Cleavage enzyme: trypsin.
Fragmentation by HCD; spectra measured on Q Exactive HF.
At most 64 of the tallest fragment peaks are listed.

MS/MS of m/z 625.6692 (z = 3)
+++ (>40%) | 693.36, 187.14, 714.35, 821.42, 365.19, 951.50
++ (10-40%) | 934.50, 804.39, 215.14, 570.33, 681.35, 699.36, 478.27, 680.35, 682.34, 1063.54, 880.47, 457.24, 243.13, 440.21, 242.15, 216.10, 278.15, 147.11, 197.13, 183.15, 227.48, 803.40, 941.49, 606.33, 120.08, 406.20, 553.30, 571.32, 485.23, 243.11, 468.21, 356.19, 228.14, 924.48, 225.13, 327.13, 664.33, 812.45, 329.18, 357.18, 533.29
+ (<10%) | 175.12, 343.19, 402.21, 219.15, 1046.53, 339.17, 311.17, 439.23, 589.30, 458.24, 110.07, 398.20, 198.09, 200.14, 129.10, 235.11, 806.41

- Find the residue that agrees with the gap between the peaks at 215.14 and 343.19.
  The gap is 128.05, which matches glutamine (Q), residue mass 128.06.

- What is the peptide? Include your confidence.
  TLQNLEIELQSQLSMK
ID confidence: confident, 99%

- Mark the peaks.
  129.10 (y1-H2O) | 147.11 (y1) | 187.14 (a2) | 197.13 (b2-H2O) | 198.09 (int(QS-H2O)) | 215.14 (b2) | 216.10 (int(QS)) | 242.15 (int(LQ)) | 243.11 (int(QN)) | 243.13 (int(LE)) | 278.15 (y2) | 311.17 (int(LQS-H2O)) | 329.18 (int(LQS)) | 339.17 (int(NLE-H2O)) | 343.19 (b3) | 356.19 (int(LQN)) | 357.18 (int(NLE)) | 365.19 (y3) | 402.21 (y7-H2O++) | 439.23 (b4-H2O) | 440.21 (b4-NH3) | 457.24 (b4) | 478.27 (y4) | 485.23 (int(QNLE)) | 553.30 (b5-NH3) | 570.33 (b5) | 589.30 (y5-NH3) | 606.33 (y5) | 681.35 (b6-H2O) | 682.34 (b6-NH3) | 693.36 (y6) | 699.36 (b6) | 803.40 (y7-H2O) | 804.39 (y7-NH3) | 812.45 (b7) | 821.42 (y7) | 924.48 (b8-NH3) | 934.50 (y8) | 941.49 (b8) | 1063.54 (y9)

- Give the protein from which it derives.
  Keratin, type I cytoskeletal 14 (KRT14, F1MC11), residues 381 to 396.

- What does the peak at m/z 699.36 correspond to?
  The ion b6 accounts for m/z 699.36: the first 6 residues (TLQNLE), charge 1+.

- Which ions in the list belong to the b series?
  b2, b3, b4, b5, b6, b7 and b8.

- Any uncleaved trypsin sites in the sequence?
  Missed cleavages: none.